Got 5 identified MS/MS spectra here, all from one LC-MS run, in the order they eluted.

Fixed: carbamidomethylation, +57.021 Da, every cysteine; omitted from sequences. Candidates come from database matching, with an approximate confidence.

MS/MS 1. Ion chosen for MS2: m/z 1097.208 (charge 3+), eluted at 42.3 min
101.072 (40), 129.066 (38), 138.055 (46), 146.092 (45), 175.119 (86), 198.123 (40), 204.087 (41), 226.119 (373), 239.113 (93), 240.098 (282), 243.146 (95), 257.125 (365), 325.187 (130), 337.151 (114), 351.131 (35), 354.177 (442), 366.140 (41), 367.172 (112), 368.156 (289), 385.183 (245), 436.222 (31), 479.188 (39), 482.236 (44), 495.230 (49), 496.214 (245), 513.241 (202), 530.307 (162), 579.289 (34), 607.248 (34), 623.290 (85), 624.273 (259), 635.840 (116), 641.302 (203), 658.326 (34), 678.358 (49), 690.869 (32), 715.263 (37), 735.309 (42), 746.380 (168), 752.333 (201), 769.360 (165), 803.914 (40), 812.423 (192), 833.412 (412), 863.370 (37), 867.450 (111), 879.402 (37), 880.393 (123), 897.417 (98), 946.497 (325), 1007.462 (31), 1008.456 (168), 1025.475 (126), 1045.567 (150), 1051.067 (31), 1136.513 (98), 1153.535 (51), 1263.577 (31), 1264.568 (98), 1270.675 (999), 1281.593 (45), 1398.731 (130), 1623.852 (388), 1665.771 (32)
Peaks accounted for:
175.119 → y1 +R
530.307 → y5
746.380 → y7 +SE
833.412 → y8 +S
946.497 → y9 +L
1045.567 → y10 +V
1270.675 → y12 +PQ
635.840 → y12^2
1398.731 → y13 +Q
1623.852 → y15 +PQ
812.423 → y15^2
257.125 → b2 +QQ
385.183 → b3 +Q
513.241 → b4 +Q
641.302 → b5 +Q
769.360 → b6 +Q
897.417 → b7 +Q
1025.475 → b8 +Q
1153.535 → b9 +Q
1281.593 → b10 +Q
1665.771 → b13 +QQQ
690.869 → y13-18^2
803.914 → y15-17^2
867.450 → y16-18^2
239.113 → b2-18
240.098 → b2-17
367.172 → b3-18
368.156 → b3-17
495.230 → b4-18
496.214 → b4-17
623.290 → b5-18
624.273 → b5-17
752.333 → b6-17
879.402 → b7-18
880.393 → b7-17
1007.462 → b8-18
1008.456 → b8-17
1136.513 → b9-17
1263.577 → b10-18
1264.568 → b10-17
101.072 → a1
198.123 → int QP-28
226.119 → int QP
325.187 → int PQV
354.177 → int QQP
482.236 → int QQQP
579.289 → int PQQPQ
678.358 → int PQQPQV
Proposed peptide: QQQQQQQQQQQQQPQQPQVLSSEGGQLR picked at isotope +1
Confidence: fairly high
Runners-up: none
Elemental formula: C133H218N48O50; Matched intensity: 92%; Bond coverage: 18 of 27; Residues whose order the peaks leave open: P14-Q15, P17-Q18, S22-E23, G24-L27

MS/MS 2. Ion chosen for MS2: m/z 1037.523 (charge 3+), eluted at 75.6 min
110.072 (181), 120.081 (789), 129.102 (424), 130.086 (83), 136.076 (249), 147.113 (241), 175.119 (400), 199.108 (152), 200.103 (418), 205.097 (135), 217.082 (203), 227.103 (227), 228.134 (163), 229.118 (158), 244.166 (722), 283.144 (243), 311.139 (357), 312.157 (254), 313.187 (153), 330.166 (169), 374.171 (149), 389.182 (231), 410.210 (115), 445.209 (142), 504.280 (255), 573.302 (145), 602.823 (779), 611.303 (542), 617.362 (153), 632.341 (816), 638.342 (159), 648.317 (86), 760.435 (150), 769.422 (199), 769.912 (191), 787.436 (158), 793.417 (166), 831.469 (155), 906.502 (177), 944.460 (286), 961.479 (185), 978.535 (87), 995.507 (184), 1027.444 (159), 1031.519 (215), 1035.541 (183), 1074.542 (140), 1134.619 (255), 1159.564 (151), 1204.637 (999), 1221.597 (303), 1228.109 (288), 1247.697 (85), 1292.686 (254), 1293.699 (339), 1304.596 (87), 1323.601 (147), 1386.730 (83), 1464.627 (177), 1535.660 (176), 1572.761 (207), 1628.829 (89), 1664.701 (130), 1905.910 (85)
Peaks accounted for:
147.113 → y1 +K
244.166 → y2 +P
632.341 → y5 +PYQ
760.435 → y6 +K
831.469 → y7 +A
978.535 → y8 +F
1204.637 → y10 +PE
602.823 → y10^2
638.342 → y11^2 +A
217.082 → b2 +ES
330.166 → b3 +I
793.417 → b7
906.502 → b8 +I
1035.541 → b9 +E
1134.619 → b10 +V
1247.697 → b11 +L
1905.910 → b17
129.102 → y1-18
130.086 → y1-17
312.157 → b3-18
944.460 → b17-18^2
1031.519 → prec-17^3
199.108 → int PE-28
227.103 → int PE
228.134 → int VQ
229.118 → int EV
374.171 → int PEF
389.182 → int PYQ
445.209 → int APEF
573.302 → int PEFAK
110.072 → imm H
120.081 → imm F
136.076 → imm Y
Proposed peptide: ESIVQVHIEVLDENDNAPEFAKPYQPK picked at isotope +1
Confidence: fairly high
Runners-up: none
Elemental formula: C139H213N35O46; Matched intensity: 59%; Bond coverage: 15 of 26; Residues whose order the peaks leave open: E1-S2, V4-H7, D12-N16, P18-E19, P23-Q25

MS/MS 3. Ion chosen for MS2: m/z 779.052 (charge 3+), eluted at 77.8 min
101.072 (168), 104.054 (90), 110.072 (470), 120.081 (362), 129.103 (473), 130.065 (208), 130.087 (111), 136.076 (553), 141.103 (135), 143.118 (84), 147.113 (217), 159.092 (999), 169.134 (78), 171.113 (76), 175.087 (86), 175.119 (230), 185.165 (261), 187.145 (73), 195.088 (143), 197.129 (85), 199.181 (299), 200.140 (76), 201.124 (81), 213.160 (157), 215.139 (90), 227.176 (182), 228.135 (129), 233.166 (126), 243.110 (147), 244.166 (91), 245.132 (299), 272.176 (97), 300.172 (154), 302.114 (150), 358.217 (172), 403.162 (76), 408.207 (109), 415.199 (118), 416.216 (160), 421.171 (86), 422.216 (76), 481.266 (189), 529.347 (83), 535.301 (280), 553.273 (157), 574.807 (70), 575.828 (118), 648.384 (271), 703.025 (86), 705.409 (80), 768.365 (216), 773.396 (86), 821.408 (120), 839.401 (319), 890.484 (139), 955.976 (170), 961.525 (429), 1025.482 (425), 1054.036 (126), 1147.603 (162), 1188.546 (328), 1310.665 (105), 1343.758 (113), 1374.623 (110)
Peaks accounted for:
147.113 → y1 +K
416.216 → y4 +GPD
553.273 → y5 +H
768.365 → y7 +SQ
839.401 → y8 +A
1025.482 → y9 +W
1188.546 → y10 +Y
1374.623 → y11 +W
195.088 → b2 +HG
422.216 → b5 +GGL
535.301 → b6 +L
648.384 → b7 +I
705.409 → b8 +G
890.484 → b10 +GQ
961.525 → b11 +A
481.266 → b11^2
1147.603 → b12 +W
1310.665 → b13 +Y
129.103 → y1-18
130.087 → y1-17
143.118 → int GL-28
171.113 → int GL
199.181 → int LL-28
227.176 → int LL
228.135 → int GGL
243.110 → int GGQ
101.072 → imm Q
110.072 → imm H
136.076 → imm Y
159.092 → imm W
Proposed peptide: HGGGLLIGGQAWYWASQHGPDK
Confidence: high
Runners-up: none
Elemental formula: C107H151N31O29; Matched intensity: 63%; Bond coverage: 14 of 21; Residues whose order the peaks leave open: H1-G2, G3-L5, G9-Q10, S16-Q17, G19-D21

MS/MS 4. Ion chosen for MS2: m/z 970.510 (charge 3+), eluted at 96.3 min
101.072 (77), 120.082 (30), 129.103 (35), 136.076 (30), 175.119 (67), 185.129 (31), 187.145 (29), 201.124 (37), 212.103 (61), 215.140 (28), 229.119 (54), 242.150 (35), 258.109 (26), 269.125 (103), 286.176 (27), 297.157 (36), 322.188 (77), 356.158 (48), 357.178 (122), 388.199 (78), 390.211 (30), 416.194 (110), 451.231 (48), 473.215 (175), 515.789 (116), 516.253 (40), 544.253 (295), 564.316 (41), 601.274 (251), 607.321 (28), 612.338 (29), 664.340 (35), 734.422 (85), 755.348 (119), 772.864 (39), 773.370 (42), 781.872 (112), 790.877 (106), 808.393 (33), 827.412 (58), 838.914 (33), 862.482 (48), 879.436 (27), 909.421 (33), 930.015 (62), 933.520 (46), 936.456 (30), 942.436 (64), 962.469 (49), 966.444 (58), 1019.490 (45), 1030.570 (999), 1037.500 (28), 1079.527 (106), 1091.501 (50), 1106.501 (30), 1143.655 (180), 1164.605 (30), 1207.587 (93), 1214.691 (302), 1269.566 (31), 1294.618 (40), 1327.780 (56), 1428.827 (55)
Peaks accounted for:
175.119 → y1 +R
322.188 → y2 +F
451.231 → y3 +E
564.316 → y4 +I
734.422 → y6 +GL
862.482 → y7 +Q
933.520 → y8 +A
1030.570 → y9 +P
515.789 → y9^2
1143.655 → y10 +L
1214.691 → y11 +A
1327.780 → y12 +I
1428.827 → y13 +T
185.129 → int IA
187.145 → int TI-28
212.103 → int GPG
215.140 → int TI
242.150 → int LQ
269.125 → int GPGG
286.176 → int TIA
297.157 → int PAQ
101.072 → imm Q
120.082 → imm F
Proposed peptide: (+42.01)-GGGGFGAGPGPGGLQSGQTIALPAQGLIEFR
Confidence: fairly high
Runners-up: none
Elemental formula: C129H201N37O40; Matched intensity: 48%; Bond coverage: 12 of 30; Residues whose order the peaks leave open: G1-Q18, G26-L27

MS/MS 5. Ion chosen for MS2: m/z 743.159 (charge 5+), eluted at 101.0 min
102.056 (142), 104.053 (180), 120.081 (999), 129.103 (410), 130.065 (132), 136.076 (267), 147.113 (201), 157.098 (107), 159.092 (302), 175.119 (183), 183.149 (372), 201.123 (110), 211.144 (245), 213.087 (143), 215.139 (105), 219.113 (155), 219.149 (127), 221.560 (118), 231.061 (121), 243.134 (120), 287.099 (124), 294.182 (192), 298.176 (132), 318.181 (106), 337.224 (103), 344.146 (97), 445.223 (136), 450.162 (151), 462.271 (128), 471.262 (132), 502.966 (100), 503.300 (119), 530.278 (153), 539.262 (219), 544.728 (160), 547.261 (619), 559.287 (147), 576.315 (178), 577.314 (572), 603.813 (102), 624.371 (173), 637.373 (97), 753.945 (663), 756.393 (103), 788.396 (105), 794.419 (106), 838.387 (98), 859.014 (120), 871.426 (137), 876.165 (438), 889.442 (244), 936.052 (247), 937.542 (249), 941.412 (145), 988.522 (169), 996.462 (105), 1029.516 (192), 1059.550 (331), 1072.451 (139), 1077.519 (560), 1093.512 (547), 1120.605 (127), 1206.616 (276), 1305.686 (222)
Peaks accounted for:
147.113 → y1 +K
294.182 → y2 +F
577.314 → y4 +PW
838.387 → y6 +NM(+15.99)
996.462 → y8 +SA
1093.512 → y9 +P
547.261 → y9^2
462.271 → b4
576.315 → b5 +N
788.396 → b7 +PD
889.442 → b8 +T
445.223 → b8^2
1059.550 → b10 +VA
530.278 → b10^2
1206.616 → b11 +F
603.813 → b11^2
1305.686 → b12 +V
129.103 → y1-18
1029.516 → y9-64
559.287 → b5-17
871.426 → b8-18
183.149 → int PI-28
201.123 → int TV
211.144 → int PI
213.087 → int PD
215.139 → int LE-28
219.113 → int AF
243.134 → int LE
287.099 → int NGD
298.176 → int PIS
318.181 → int VAF
102.056 → imm E
104.053 → imm M
120.081 → imm F
136.076 → imm Y
159.092 → imm W
Proposed peptide: KIGYNPDTVAFVPISGWNGDNMLEPSANM(+15.99)PWFK
Confidence: fairly high
Runners-up: none
Elemental formula: C170H247N41O49S2; Matched intensity: 62%; Bond coverage: 13 of 32; Residues whose order the peaks leave open: K1-Y4, P6-D7, V9-A10, P13-E24, S26-A27, N28-M29, P30-W31

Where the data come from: Sample from Homo sapiens. The protease here was trypsin. Which fragmentation method? HCD.